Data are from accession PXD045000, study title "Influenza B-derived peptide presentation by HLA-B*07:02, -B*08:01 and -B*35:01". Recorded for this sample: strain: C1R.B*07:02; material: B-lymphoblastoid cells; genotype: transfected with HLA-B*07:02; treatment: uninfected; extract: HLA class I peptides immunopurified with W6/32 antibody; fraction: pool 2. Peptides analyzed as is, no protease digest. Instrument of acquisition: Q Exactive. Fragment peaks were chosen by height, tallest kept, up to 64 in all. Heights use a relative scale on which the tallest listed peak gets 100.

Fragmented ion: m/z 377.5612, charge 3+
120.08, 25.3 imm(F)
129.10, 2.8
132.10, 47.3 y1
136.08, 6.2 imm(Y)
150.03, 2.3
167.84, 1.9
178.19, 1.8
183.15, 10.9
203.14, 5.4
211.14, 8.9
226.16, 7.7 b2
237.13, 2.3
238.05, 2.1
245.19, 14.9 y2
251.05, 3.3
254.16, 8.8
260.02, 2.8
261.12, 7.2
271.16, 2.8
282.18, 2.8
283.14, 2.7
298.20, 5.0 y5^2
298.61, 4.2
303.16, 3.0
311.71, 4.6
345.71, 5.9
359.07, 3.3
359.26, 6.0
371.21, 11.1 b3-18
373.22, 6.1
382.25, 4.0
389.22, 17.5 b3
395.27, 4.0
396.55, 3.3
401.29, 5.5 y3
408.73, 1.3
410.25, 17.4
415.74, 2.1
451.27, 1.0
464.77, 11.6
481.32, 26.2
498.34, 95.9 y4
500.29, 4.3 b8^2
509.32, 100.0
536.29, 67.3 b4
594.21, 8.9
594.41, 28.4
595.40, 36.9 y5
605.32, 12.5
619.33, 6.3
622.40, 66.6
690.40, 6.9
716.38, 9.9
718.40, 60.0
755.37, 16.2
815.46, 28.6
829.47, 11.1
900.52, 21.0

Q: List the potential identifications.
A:
1) KPYFPPRIL | 99%

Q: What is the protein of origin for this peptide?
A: Piezo-type mechanosensitive ion channel component 1 (PIEZO1, Q92508), residues 1766 to 1774.

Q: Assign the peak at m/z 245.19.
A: The peak at m/z 245.19 comes from y2, that is, the last 2 residues (IL), charge 1+.

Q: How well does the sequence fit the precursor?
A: Theoretical m/z = 377.5622, thus error = -2.7 ppm.